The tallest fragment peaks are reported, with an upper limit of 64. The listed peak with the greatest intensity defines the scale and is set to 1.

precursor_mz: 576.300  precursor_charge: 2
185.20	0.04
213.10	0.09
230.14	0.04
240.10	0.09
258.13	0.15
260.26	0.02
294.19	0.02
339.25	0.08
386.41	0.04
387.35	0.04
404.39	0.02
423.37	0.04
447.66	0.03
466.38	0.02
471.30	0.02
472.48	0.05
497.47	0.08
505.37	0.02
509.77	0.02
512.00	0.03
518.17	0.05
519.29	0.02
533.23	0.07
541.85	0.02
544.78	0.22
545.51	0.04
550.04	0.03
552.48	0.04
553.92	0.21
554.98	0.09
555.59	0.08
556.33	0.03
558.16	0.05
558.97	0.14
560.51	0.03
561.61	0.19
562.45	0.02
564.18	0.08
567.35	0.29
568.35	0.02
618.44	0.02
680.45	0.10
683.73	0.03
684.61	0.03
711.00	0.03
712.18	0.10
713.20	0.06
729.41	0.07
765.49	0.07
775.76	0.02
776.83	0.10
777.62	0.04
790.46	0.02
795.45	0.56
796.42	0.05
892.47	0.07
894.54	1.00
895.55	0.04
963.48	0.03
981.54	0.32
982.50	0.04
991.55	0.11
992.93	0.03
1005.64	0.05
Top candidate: [Carbamidomethyl]-LSVDQEYLK
Estimated confidence: about even
Precursor neutral mass: 1150.585 Da
Annotated peaks: 230.14 [a2] | 240.10 [b2-H2O] | 258.13 [b2] | 260.26 [y2] | 339.25 [b3-H2O] | 423.37 [y3] | 552.48 [y4] | 567.35 [precursor-H2O++] | 680.45 [y5] | 729.41 [b6] | 795.45 [y6] | 796.42 [y6 isotope] | 892.47 [b7] | 894.54 [y7] | 895.55 [y7 isotope] | 963.48 [y8-H2O] | 981.54 [y8] | 982.50 [y8 isotope] | 1005.64 [b8]

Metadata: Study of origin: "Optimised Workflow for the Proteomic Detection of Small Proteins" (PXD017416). The material is from Bacillus subtilis subsp. subtilis str. 168. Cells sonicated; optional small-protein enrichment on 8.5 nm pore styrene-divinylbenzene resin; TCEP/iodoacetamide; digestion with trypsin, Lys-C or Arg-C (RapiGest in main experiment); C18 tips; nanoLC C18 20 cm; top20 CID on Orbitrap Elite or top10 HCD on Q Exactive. Experimental condition: strain: 168 trp+; material: cells; extract: Lys-C digest; method: LTQ Orbitrap Elite, CID. Digested with trypsin. Fragmentation: CID. The fragment scans are low resolution (about ±0.5 m/z).